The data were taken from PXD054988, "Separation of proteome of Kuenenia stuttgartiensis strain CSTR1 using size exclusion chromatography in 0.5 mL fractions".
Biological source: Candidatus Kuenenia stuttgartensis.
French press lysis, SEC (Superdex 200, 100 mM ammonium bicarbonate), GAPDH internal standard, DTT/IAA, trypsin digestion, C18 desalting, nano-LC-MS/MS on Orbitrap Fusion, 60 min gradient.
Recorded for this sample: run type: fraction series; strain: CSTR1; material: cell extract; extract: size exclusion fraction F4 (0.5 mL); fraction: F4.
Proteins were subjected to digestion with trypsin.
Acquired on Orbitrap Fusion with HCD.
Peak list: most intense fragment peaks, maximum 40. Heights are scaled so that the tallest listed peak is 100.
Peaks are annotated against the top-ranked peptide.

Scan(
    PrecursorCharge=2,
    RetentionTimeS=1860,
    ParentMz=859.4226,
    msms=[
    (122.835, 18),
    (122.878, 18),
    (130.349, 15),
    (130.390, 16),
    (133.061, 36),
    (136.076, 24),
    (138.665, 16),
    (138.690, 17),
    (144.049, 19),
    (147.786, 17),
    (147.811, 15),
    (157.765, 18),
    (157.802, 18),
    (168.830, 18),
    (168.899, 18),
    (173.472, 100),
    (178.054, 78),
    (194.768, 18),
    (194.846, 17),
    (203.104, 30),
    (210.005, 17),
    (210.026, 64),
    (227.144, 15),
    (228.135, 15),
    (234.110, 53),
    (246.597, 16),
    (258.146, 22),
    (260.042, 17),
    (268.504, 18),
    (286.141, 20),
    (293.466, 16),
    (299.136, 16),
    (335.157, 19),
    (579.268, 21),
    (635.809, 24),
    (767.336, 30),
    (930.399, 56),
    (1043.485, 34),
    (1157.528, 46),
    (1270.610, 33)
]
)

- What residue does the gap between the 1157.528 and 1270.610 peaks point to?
  Measured gap 113.082 versus residue mass 113.084: a match to leucine or isoleucine (L/I).

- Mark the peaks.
  133.06 y1+, 234.11 y2+, 335.16 y3+, 767.34 b7+, 930.40 b8+, 1043.49 b9+, 1157.53 b10+, 579.27 b10++, 1270.61 b11+, 635.81 b11++, 136.08 imm Y

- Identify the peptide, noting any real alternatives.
  ESHADLNYLNLLTTN
Certainty: 0.99